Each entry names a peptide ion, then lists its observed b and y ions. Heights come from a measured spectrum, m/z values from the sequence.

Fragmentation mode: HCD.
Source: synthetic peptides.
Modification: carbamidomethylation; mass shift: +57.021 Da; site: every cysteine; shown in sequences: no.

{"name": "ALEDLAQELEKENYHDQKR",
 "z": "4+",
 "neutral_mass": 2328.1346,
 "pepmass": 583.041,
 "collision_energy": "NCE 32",
 "mzs": [175.119, 185.128, 342.183, 423.714, 429.198, 431.272, 480.736, 487.248, 545.257, 546.299, 596.627, 609.305, 634.322, 672.664, 673.826, 683.358, 715.678, 730.368, 794.889, 846.422, 858.919, 894.437, 950.979, 960.465, 1089.507, 1346.645],
 "intensities": [38, 88, 14, 6, 16, 29, 15, 5, 18, 29, 61, 51, 32, 55, 37, 28, 60, 73, 96, 13, 46, 100, 18, 18, 18, 7],
 "assignment": ["y1+", "b2+", "y5++", "y6++", "b4+", "y3+", "y7++", "y11+++", "y8++", "y4+", "y14+++", "y9++", "y15+++", "y16+++", "y10++", "y5+", "y17+++", "y11++", "y12++", "y6+", "y13++", "y14++", "y15++", "y7+", "y8+", "y10+"]}

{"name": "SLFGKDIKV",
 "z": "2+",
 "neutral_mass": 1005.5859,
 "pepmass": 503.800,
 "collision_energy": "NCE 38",
 "mzs": [118.086, 201.123, 246.181, 348.192, 359.265, 403.742, 405.213, 474.292, 533.308, 602.387, 648.335, 659.409, 761.419, 806.477],
 "intensities": [23, 100, 69, 3, 33, 18, 3, 20, 62, 10, 52, 54, 10, 62],
 "assignment": ["y1+", "b2+", "y2+", "b3+", "y3+", "y7++", "b4+", "y4+", "b5+", "y5+", "b6+", "y6+", "b7+", "y7+"]}

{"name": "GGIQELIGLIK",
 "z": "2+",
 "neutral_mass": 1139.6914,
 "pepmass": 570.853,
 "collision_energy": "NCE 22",
 "mzs": [147.113, 228.134, 260.197, 356.193, 373.281, 430.302, 457.289, 485.235, 513.832, 542.342, 543.386, 598.320, 656.471, 711.404, 768.425, 785.513, 881.509, 913.572, 994.593, 1026.656],
 "intensities": [43, 41, 80, 29, 18, 100, 70, 24, 32, 2, 60, 38, 42, 44, 16, 83, 47, 58, 23, 2],
 "assignment": ["y1+", "b3+", "y2+", "b4+", "y3+", "y4+", "y8++", "b5+", "y9++", "y10++", "y5+", "b6+", "y6+", "b7+", "b8+", "y7+", "b9+", "y8+", "b10+", "y9+"]}

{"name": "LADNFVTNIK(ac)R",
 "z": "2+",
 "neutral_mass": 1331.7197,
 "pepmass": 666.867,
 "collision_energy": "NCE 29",
 "mzs": [175.119, 185.128, 300.155, 345.224, 414.198, 458.309, 460.272, 561.267, 572.352, 574.807, 610.325, 660.335, 673.399, 772.468, 919.536, 988.510, 1033.579, 1148.606, 1219.643],
 "intensities": [12, 17, 9, 14, 9, 8, 1, 15, 21, 1, 1, 3, 100, 86, 28, 1, 15, 27, 8],
 "assignment": ["y1+", "b2+", "b3+", "y2+", "b4+", "y3+", "y7++", "b5+", "y4+", "y9++", "y10++", "b6+", "y5+", "y6+", "y7+", "b9+", "y8+", "y9+", "y10+"]}

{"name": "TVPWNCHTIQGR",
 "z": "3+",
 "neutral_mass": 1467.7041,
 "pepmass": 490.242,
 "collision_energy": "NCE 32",
 "mzs": [175.119, 201.123, 232.140, 356.198, 360.199, 436.214, 473.283, 493.235, 574.331, 586.275, 634.801, 711.390, 871.420, 985.463, 1171.542],
 "intensities": [12, 32, 11, 11, 20, 12, 25, 27, 38, 64, 100, 24, 18, 44, 4],
 "assignment": ["y1+", "b2+", "y2+", "y6++", "y3+", "y7++", "y4+", "y8++", "y5+", "y9++", "y10++", "y6+", "y7+", "y8+", "y9+"]}

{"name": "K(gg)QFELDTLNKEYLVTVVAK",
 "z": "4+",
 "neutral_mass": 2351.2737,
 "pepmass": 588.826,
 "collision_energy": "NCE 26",
 "mzs": [147.113, 208.647, 218.150, 259.171, 308.705, 317.218, 324.161, 365.247, 371.204, 380.703, 416.287, 438.217, 488.740, 517.334, 518.272, 545.282, 616.403, 632.369, 646.339, 647.315, 666.351, 688.911, 729.487, 730.873, 739.435, 760.399, 796.948, 812.404, 853.490, 868.946, 875.426, 892.550, 918.012, 918.481, 969.004, 991.546, 1021.593, 1089.557, 1203.600],
 "intensities": [5, 2, 8, 7, 14, 15, 4, 4, 8, 2, 20, 6, 4, 100, 6, 2, 70, 22, 6, 36, 3, 21, 15, 51, 37, 13, 44, 94, 14, 79, 13, 5, 3, 10, 3, 3, 3, 3, 3],
 "assignment": ["y1+", "y4++", "y2+", "y5++", "y6++", "y3+", "b4++", "y7++", "b2+", "b5++", "y4+", "b6++", "b7++", "y5+", "b3+", "b8++", "y6+", "y11++", "b15+++", "b4+", "b10++", "y12++", "y7+", "b11++", "y13++", "b5+", "y14++", "b12++", "y15++", "b13++", "b6+", "y8+", "y16++", "b14++", "b15++", "y17++", "y9+", "b8+", "b9+"]}

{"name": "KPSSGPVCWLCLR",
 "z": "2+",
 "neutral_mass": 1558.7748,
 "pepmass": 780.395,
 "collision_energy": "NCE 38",
 "mzs": [175.119, 226.155, 288.203, 313.187, 400.219, 448.234, 454.217, 457.241, 500.239, 552.278, 554.293, 561.318, 580.789, 624.305, 653.362, 716.347, 747.397, 813.392, 907.428, 999.472, 1006.496, 1103.549, 1112.556, 1160.570, 1247.602, 1272.586, 1334.634, 1431.687],
 "intensities": [39, 52, 12, 13, 5, 28, 1, 6, 1, 10, 1, 27, 3, 2, 4, 16, 39, 4, 70, 4, 16, 62, 2, 55, 66, 1, 100, 92],
 "assignment": ["y1+", "b2+", "y2+", "b3+", "b4+", "y3+", "y6++", "b5+", "b9++", "y8++", "b6+", "y4+", "y9++", "y10++", "b7+", "y12++", "y5+", "b8+", "y6+", "b9+", "y7+", "y8+", "b10+", "y9+", "y10+", "b11+", "y11+", "y12+"]}

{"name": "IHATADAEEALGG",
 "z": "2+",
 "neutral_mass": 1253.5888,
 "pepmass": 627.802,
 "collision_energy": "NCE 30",
 "mzs": [133.061, 246.145, 251.150, 317.182, 322.187, 340.672, 405.193, 423.235, 469.714, 494.272, 505.233, 609.299, 680.336, 809.379, 938.421, 1009.458, 1122.543],
 "intensities": [9, 19, 8, 4, 5, 3, 30, 7, 79, 3, 22, 17, 30, 39, 59, 100, 4],
 "assignment": ["y2+", "y3+", "b2+", "y4+", "b3+", "b7++", "b8++", "b4+", "b9++", "b5+", "b10++", "b6+", "b7+", "b8+", "b9+", "b10+", "b11+"]}

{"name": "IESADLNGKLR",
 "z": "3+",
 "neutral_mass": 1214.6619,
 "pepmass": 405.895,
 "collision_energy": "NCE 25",
 "mzs": [175.119, 243.134, 288.203, 294.185, 350.727, 408.240, 416.298, 443.759, 473.319, 487.275, 516.230, 551.796, 587.362, 700.446, 815.473, 886.510],
 "intensities": [4, 18, 4, 2, 11, 16, 1, 14, 13, 100, 2, 45, 23, 9, 13, 4],
 "assignment": ["y1+", "b2+", "y2+", "y5++", "y6++", "y7++", "y3+", "y8++", "y4+", "y9++", "b5+", "y10++", "y5+", "y6+", "y7+", "y8+"]}

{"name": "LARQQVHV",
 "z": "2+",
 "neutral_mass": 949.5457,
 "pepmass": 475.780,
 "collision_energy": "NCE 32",
 "mzs": [118.086, 255.145, 299.177, 341.230, 354.214, 417.241, 419.238, 469.288, 597.347, 696.415, 766.432, 833.474, 837.469],
 "intensities": [3, 54, 11, 6, 4, 31, 3, 4, 42, 100, 2, 5, 3],
 "assignment": ["y1+", "y2+", "b5++", "b3+", "y3+", "b7++", "y7++", "b4+", "b5+", "b6+", "y6+", "b7+", "y7+"]}

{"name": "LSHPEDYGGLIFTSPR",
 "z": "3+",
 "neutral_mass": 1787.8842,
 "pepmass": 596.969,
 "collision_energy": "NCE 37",
 "mzs": [175.119, 201.123, 272.172, 304.164, 338.182, 359.204, 450.198, 460.251, 478.709, 564.278, 607.320, 679.305, 720.404, 842.368, 890.509, 899.389, 947.531, 956.411, 1069.495, 1182.579],
 "intensities": [9, 4, 9, 2, 12, 18, 2, 50, 2, 3, 100, 7, 28, 5, 2, 2, 2, 35, 20, 2],
 "assignment": ["y1+", "b2+", "y2+", "y5++", "b3+", "y3+", "b8++", "y4+", "b9++", "b5+", "y5+", "b6+", "y6+", "b7+", "y8+", "b8+", "y9+", "b9+", "b10+", "b11+"]}

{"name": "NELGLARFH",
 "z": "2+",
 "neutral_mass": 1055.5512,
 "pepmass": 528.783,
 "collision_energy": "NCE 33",
 "mzs": [156.077, 244.093, 303.145, 322.187, 350.698, 357.177, 407.240, 414.198, 459.246, 471.761, 527.282, 530.283, 643.367, 700.389, 754.421, 813.473, 901.489],
 "intensities": [83, 68, 5, 3, 6, 18, 19, 7, 6, 5, 2, 25, 12, 100, 4, 56, 6],
 "assignment": ["y1+", "b2+", "y2+", "y5++", "y6++", "b3+", "y7++", "b4+", "y3+", "y8++", "b5+", "y4+", "y5+", "y6+", "b7+", "y7+", "b8+"]}

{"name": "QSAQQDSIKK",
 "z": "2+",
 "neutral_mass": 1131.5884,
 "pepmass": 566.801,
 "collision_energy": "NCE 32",
 "mzs": [147.113, 216.098, 275.208, 287.135, 388.292, 423.738, 459.256, 475.324, 493.749, 502.772, 543.252, 590.351, 718.409, 846.468, 858.395, 917.505, 986.490, 1004.537],
 "intensities": [100, 32, 99, 65, 17, 5, 14, 58, 15, 17, 4, 69, 87, 44, 4, 75, 12, 48],
 "assignment": ["y1+", "b2+", "y2+", "b3+", "y3+", "y7++", "y8++", "y4+", "b9++", "y9++", "b5+", "y5+", "y6+", "y7+", "b8+", "y8+", "b9+", "y9+"]}